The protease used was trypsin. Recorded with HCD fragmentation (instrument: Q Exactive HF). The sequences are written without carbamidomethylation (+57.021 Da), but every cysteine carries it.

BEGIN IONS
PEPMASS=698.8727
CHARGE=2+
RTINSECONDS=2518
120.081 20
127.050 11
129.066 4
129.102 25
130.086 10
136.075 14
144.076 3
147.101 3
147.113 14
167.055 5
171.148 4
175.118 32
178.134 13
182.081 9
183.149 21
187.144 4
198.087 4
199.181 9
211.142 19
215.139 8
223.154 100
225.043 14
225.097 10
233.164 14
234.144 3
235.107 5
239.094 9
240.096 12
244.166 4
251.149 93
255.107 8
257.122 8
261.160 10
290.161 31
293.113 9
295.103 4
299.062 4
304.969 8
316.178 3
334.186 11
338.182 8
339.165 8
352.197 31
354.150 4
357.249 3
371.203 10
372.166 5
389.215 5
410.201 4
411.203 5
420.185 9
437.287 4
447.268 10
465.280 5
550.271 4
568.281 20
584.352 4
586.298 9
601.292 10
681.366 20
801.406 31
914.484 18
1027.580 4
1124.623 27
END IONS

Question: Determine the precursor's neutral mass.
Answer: Subtract 1.00728 from the m/z and multiply the result by 2: 1395.731 Da.

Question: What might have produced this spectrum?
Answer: GSQPLISLTEHSK - 99%

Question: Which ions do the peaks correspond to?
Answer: b2-18 = 127.05; y1-18 = 129.10; y1-17 = 130.09; y1 = 147.11; y2 = 234.14; b3-18 = 255.11; y3 = 371.20; y5 = 601.29; y7 = 801.41; y8 = 914.48; y9 = 1027.58; y10 = 1124.62

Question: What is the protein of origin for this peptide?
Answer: WD repeat-containing protein 76 (Wdr76, A6PWY4), residues 481 to 493.